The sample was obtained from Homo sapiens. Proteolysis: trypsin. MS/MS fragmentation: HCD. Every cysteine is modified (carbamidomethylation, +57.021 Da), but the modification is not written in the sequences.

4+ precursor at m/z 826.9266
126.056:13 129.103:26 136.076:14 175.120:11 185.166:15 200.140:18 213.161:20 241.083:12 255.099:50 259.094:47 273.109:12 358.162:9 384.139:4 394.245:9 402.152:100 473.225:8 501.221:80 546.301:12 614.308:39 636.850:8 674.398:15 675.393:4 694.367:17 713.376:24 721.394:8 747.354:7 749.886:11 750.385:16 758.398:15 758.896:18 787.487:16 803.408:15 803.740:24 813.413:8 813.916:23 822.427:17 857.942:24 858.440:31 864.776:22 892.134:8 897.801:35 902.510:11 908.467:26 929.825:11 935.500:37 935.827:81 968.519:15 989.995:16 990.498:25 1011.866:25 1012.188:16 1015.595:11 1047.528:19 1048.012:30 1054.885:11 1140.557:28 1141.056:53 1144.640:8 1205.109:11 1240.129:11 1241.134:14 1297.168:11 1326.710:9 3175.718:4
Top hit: (ac)-TEEVIVIAKWDYTAQQDQELDIKKNER (prob. 0.99)
Formula: C145H230N38O50
Monoisotopic mass: 3303.6623 Da
Matched intensity: 84%
Bonds covered: 22 of 26
Source protein: Cytoplasmic protein NCK2 (NCK2, O43639)
Residues the ladder does not order: T1-E2, W10-D11, K24-E26
Fragment annotation:
126.056 13 ?
129.103 26 ?
136.076 14 Imm-Y
175.120 11 y1
185.166 15 internal-VI-CO
200.140 18 internal-AK
213.161 20 internal-VI
241.083 12 internal-EE-H2O
255.099 50 b2-H2O
259.094 47 internal-EE
273.109 12 b2
358.162 9 internal-EEV
384.139 4 b3-H2O
394.245 9 y6²⁺
402.152 100 b3
473.225 8 a4
501.221 80 b4
546.301 12 y4
614.308 39 b5
636.850 8 y10²⁺
674.398 15 y5
675.393 4 ?
694.367 17 y11²⁺
713.376 24 b6
721.394 8 ?
747.354 7 ?
749.886 11 y12-NH3²⁺
750.385 16 y12-NH3²⁺+i
758.398 15 y12²⁺
758.896 18 y12²⁺+i
787.487 16 y6
803.408 15 y19³⁺
803.740 24 y19³⁺+i
813.413 8 y13-H2O²⁺
813.916 23 y13-NH3²⁺
822.427 17 y13²⁺
857.942 24 y14²⁺
858.440 31 y14²⁺+i
864.776 22 y21³⁺
892.134 8 ?
897.801 35 y22³⁺
902.510 11 y7
908.467 26 y15²⁺
929.825 11 ?
935.500 37 y23³⁺
935.827 81 y23³⁺+i
968.519 15 y24³⁺
989.995 16 y16²⁺
990.498 25 y16²⁺+i
1011.866 25 ?
1012.188 16 ?
1015.595 11 y8
1047.528 19 ?
1048.012 30 ?
1054.885 11 ?
1140.557 28 y18²⁺
1141.056 53 y18²⁺+i
1144.640 8 y9
1205.109 11 ?
1240.129 11 y20²⁺
1241.134 14 ?
1297.168 11 ?
1326.710 9 b11
3175.718 4 ?